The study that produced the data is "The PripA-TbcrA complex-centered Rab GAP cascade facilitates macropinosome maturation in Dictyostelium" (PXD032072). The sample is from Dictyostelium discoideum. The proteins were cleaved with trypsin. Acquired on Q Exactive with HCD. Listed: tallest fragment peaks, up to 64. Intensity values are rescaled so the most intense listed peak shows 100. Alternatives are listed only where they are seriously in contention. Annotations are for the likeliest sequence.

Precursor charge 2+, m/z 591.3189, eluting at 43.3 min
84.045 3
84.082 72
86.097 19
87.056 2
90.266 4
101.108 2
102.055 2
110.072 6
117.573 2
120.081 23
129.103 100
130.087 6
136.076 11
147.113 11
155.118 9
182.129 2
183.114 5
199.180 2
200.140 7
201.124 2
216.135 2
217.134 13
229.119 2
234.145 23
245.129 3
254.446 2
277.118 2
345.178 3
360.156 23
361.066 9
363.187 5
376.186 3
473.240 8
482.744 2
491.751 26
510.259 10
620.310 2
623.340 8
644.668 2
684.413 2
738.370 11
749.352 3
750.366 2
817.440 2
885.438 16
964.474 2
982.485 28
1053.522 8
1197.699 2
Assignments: y1 at 147.113, y2 at 234.145, y3 at 363.187, y4 at 510.259, y5 at 623.340, y6 at 738.370, y7 at 885.438, y8 at 982.485, y8++ at 491.751, y9 at 1053.522, b2 at 200.140, y1-H2O at 129.103, y1-NH3 at 130.087, y2-H2O at 216.135, y3-H2O at 345.178, y8-H2O at 964.474, y8-H2O++ at 482.744, b2-H2O at 182.129, b2-NH3 at 183.114, a1 at 101.108, internal DL-CO at 201.124, internal PF-CO at 217.134, internal DL at 229.119, internal PF at 245.129, internal FE at 277.118, internal PFD at 360.156, internal FDL at 376.186, internal PFDL at 473.240, internal PFDLF at 620.310, internal PFDLFE at 749.352, imm. E-H2O at 84.045, imm. K-NH3 at 84.082, imm. L/I at 86.097, imm. E at 102.055, imm. F at 120.081
Best hit: KAPFDLFESK (99%)
Mods: none
Molecular formula: C56H84N12O16
Monoisotopic mass: 1180.6128 Da
Precursor mass error: +8.8 ppm
Explained intensity: 89%
Protein's organism: Dictyostelium discoideum
Precursor neutral mass: 1180.623 Da